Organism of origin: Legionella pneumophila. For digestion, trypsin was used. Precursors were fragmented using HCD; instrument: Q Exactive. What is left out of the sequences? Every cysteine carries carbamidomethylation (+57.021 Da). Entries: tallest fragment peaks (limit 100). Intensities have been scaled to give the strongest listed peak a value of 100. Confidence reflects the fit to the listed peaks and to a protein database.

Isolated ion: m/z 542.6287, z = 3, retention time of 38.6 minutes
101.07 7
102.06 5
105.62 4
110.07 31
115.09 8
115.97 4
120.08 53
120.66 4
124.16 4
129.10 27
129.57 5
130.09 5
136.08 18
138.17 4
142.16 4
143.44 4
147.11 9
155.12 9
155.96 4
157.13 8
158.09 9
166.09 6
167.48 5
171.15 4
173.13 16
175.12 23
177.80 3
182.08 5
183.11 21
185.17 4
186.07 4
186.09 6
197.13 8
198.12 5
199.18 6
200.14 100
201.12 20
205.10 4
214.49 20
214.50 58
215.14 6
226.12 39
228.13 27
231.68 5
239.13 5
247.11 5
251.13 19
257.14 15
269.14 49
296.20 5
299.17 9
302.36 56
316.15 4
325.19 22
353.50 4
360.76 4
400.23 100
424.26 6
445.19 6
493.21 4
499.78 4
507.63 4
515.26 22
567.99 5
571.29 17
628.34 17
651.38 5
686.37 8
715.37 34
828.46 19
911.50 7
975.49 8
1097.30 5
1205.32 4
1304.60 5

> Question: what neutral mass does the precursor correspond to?
Taking the proton mass 1.00728 off the m/z and then multiplying by 3 gives 1624.864 Da.

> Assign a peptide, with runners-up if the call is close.
1) NLPQVVM[+15.9949]ISIDPQR (confident, 98%)

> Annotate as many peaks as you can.
y1 (175.12) | y3 (400.23) | y4 (515.26) | y5 (628.34) | y6 (715.37) | y7 (828.46) | y8 (975.49) | b2 (228.13) | b3 (325.19) | b6 (651.38) | b8 (911.50) | y1-NH3 (158.09) | a2 (200.14) | internal SID (316.15) | internal PQVV (424.26) | internal PQVVM[+15.9949] (571.29) | immonium Q (101.07)

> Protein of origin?
SCO family protein (C3928_02740, A0A2S6F5Q9), residues 109 to 122 (shared; other genes: 4).